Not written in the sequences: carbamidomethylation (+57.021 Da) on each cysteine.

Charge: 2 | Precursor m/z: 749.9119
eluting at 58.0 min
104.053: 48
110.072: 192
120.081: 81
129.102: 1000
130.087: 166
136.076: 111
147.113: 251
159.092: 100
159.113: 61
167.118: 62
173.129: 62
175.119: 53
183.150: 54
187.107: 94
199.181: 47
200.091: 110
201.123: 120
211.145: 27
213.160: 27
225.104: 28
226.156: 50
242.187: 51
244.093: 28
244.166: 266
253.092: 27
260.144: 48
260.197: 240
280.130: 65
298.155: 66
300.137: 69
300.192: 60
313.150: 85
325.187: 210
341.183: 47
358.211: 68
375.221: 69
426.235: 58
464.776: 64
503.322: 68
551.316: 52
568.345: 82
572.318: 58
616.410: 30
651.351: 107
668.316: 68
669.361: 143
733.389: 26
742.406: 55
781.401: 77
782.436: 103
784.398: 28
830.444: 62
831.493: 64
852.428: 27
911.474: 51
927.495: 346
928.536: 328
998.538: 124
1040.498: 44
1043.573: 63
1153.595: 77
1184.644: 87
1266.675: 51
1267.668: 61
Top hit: KWSVAPPLCEAIK
P(correct): 0.99
Close rivals: -
Modified residues: only the fixed ones | Cleavages seen: 7 of 12 | Stretches of unproven order: K1-W2, S3-V4, L8-A11
Ion assignments: y1-H2O (129.102), y1-NH3 (130.087), y1 (147.113), Imm-W (159.092), y2-H2O (242.187), y2 (260.197), b2-NH3 (298.155), b5 (572.318), y6 (733.389), y7 (830.444), y8 (927.495), y9 (998.538), y11 (1184.644)

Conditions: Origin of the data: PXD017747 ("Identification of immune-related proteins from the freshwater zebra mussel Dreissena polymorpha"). Sample species: Dreissena polymorpha. Proteins were subjected to digestion with trypsin. The data come from Q Exactive HF.